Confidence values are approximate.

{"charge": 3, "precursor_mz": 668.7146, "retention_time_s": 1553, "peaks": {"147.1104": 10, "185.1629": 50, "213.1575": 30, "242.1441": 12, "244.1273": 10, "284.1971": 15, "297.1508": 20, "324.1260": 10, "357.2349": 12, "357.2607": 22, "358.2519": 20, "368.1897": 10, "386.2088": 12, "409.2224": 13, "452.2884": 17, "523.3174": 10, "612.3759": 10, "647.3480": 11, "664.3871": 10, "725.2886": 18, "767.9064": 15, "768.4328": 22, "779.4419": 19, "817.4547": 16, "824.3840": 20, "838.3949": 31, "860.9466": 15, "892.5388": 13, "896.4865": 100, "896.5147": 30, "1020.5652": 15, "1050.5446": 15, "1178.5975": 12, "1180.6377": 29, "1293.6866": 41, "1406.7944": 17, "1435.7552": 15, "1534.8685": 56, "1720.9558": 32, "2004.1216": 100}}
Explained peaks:
* 147.1104 = y1
* 779.4419 = y7
* 892.5388 = y8
* 1020.5652 = y9
* 1180.6377 = y10
* 1293.6866 = y11
* 647.3480 = y11++
* 1406.7944 = y12
* 1534.8685 = y14
* 817.4547 = y15++
* 1720.9558 = y16
* 896.4865 = y17++
* 213.1575 = b2
* 284.1971 = b3
* 452.2884 = b5-H2O
* 185.1629 = a2
* 2004.1216 = parent
* 244.1273 = int(SVG)
Shortlist:
  VIASVGAILC(cam)QLDAHVPIK | confident, 99%
Mods: carbamidomethylation on C10
Elemental formula: C90H154N24O25S
Intensity explained: 62%
Bond coverage: 11 of 18
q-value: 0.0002
Observed mass: 2003.122 Da

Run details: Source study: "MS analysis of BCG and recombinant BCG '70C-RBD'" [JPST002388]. Conditions of this sample: organism: Mycobacterium bovis BCG; medium: Sauton medium; extract: SDS-PAGE gel band, in-gel trypsin digest. Cleaved with trypsin. MS instrument: TripleTOF 5600.